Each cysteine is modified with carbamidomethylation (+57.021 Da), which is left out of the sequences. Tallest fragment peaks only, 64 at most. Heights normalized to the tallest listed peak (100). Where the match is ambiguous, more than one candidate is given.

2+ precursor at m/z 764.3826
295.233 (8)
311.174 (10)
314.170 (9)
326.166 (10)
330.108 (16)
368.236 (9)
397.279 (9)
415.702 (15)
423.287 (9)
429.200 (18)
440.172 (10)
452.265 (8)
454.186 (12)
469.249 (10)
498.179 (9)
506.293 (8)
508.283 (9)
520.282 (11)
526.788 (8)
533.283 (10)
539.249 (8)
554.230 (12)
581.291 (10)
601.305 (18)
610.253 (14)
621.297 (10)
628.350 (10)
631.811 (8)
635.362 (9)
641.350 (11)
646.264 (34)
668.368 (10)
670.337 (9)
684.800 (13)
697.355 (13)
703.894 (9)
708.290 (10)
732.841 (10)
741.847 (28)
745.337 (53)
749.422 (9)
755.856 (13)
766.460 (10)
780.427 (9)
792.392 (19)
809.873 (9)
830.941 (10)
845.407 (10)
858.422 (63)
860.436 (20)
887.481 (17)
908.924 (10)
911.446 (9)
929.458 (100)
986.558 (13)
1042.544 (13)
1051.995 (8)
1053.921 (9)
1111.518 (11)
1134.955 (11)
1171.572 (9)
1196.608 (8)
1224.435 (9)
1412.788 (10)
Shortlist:
- GLADELALVDADTN[Ammonia-loss]K: very low
Explained peaks: y6 at 646.264 | y7 at 745.337 | y8 at 858.422 | y9 at 929.458 | y10 at 1042.544 | y11 at 1171.572 | b7 at 670.337 | y9-H2O at 911.446 | b6-H2O at 581.291 | parent-NH3(2+) at 755.856 | ELA internal at 314.170 | LALV internal at 397.279 | LADE internal at 429.200

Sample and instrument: The biological source of the sample is Mus musculus. Sample conditions: material: sperm from caudal epididymis; time: 8 weeks old; multiplexed genotypes: Tmem232 knockout and wild type. Enzyme: trypsin. MS used: timsTOF Pro. The peak lists were processed by MaxQuant, which moves fragments of known charge to their 1+ m/z.